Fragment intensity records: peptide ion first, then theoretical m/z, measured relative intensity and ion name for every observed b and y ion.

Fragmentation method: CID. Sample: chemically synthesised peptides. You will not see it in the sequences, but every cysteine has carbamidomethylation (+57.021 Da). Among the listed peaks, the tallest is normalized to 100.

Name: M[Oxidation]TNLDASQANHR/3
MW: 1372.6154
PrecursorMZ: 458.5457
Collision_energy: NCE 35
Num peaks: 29
156.59 1 y2^2+
175.12 4 y1
213.61 1 y3^2+
249.09 19 b2
249.13 19 y4^2+
312.18 4 y2
313.16 7 y5^2+
356.68 12 y6^2+
363.13 5 b3
392.20 89 y7^2+
426.22 25 y3
449.71 88 y8^2+
476.22 3 b4
497.26 27 y4
506.25 44 y9^2+
563.27 100 y10^2+
591.24 11 b5
600.26 3 b11^2+
613.80 32 y11^2+
625.32 8 y5
662.28 3 b6
712.35 3 y6
749.31 1 b7
783.39 2 y7
877.37 1 b8
898.41 1 y8
948.41 1 b9
1011.50 1 y9
1062.45 1 b10

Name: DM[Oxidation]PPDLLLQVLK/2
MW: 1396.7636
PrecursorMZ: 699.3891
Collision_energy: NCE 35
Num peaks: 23
260.20 1 y2
263.07 4 b2
359.27 1 y3
360.12 1 b3
457.18 1 b4
471.31 1 y8^2+
487.32 1 y4
519.83 1 y9^2+
568.36 100 y10^2+
572.20 1 b5
600.41 1 y5
641.88 1 y11^2+
685.29 1 b6
713.49 1 y6
798.37 1 b7
826.58 2 y7
911.45 1 b8
941.60 1 y8
1038.66 4 y9
1039.51 2 b9
1135.71 20 y10
1138.58 1 b10
1251.67 1 b11

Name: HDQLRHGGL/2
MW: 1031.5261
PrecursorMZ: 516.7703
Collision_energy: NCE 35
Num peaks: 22
189.12 2 y2
192.11 1 y4^2+
246.14 2 y3
253.09 75 b2
270.16 1 y5^2+
326.70 1 y6^2+
381.15 11 b3
383.20 28 y4
390.73 3 y7^2+
394.20 32 b6^2+
422.71 33 b7^2+
448.24 52 y8^2+
451.22 38 b8^2+
494.24 26 b4
539.30 24 y5
650.34 29 b5
652.39 32 y6
780.45 100 y7
787.40 5 b6
844.42 1 b7
895.47 57 y8
901.44 1 b8

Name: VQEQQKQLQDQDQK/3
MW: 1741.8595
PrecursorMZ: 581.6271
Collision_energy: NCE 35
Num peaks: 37
228.13 10 b2
275.17 6 y2
317.15 1 y5^2+
357.18 2 b3
371.20 1 b6^2+
381.17 1 y6^2+
390.20 2 y3
435.23 4 b7^2+
437.72 2 y7^2+
485.24 2 b4
491.77 8 b8^2+
501.75 2 y8^2+
518.26 4 y4
555.80 7 b9^2+
565.79 5 y9^2+
613.29 8 b5
613.31 8 b10^2+
629.82 3 y10^2+
633.28 12 y5
677.34 2 b11^2+
693.85 5 y11^2+
734.85 18 b12^2+
741.39 4 b6
758.37 100 y12^2+
761.34 13 y6
798.88 4 b13^2+
822.40 5 y13^2+
869.45 3 b7
874.43 4 y7
982.53 2 b8
1002.49 1 y8
1110.59 1 b9
1130.58 1 y9
1225.62 1 b10
1258.64 1 y10
1353.68 1 b11
1468.70 1 b12

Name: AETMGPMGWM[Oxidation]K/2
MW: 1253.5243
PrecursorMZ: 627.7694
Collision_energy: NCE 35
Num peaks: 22
201.09 8 b2
294.15 7 y2
302.13 23 b3
383.17 2 y6^2+
411.69 4 y7^2+
433.18 5 b4
477.21 19 y8^2+
480.23 9 y3
490.20 26 b5
527.73 100 y9^2+
537.25 40 y4
587.25 7 b6
592.25 6 y10^2+
668.29 2 y5
718.29 33 b7
765.34 48 y6
775.31 2 b8
822.36 97 y7
953.40 29 y8
961.39 9 b9
1054.45 22 y9
1108.43 10 b10

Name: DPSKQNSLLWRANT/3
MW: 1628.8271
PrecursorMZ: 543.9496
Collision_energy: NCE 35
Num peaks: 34
213.09 3 b2
231.13 1 y4^2+
234.11 2 y2
278.64 1 b5^2+
300.12 2 b3
305.15 2 y3
324.17 6 y5^2+
335.66 1 b6^2+
379.18 16 b7^2+
380.71 26 y6^2+
428.21 19 b4
435.72 56 b8^2+
437.25 7 y7^2+
461.25 18 y4
480.77 2 y8^2+
492.26 78 b9^2+
537.79 3 y9^2+
556.27 3 b5
585.30 24 b10^2+
601.82 1 y10^2+
647.33 100 y5
663.35 29 b11^2+
665.86 3 y11^2+
670.32 3 b6
698.87 21 b12^2+
709.38 10 y12^2+
755.89 53 b13^2+
757.35 24 b7
760.41 77 y6
870.43 31 b8
873.49 6 y7
960.53 1 y8
983.52 7 b9
1325.70 1 b11

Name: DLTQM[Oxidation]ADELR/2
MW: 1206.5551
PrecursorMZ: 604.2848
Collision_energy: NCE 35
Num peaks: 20
175.12 2 y1
229.12 6 b2
288.20 15 y2
302.16 1 y5^2+
330.17 7 b3
375.68 1 y6^2+
417.25 17 y3
439.71 17 y7^2+
458.22 4 b4
490.23 100 y8^2+
532.27 16 y4
546.77 4 y9^2+
605.26 1 b5
676.30 7 b6
750.35 37 y6
791.32 6 b7
878.40 19 y7
920.37 7 b8
979.45 16 y8
1033.45 8 b9

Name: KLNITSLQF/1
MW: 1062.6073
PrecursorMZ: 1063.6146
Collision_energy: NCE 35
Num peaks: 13
294.14 1 y2
356.23 2 b3
407.23 2 y3
469.31 10 b4
494.26 4 y4
570.36 12 b5
595.31 3 y5
657.39 18 b6
708.39 3 y6
770.48 81 b7
822.44 2 y7
898.54 100 b8
935.52 2 y8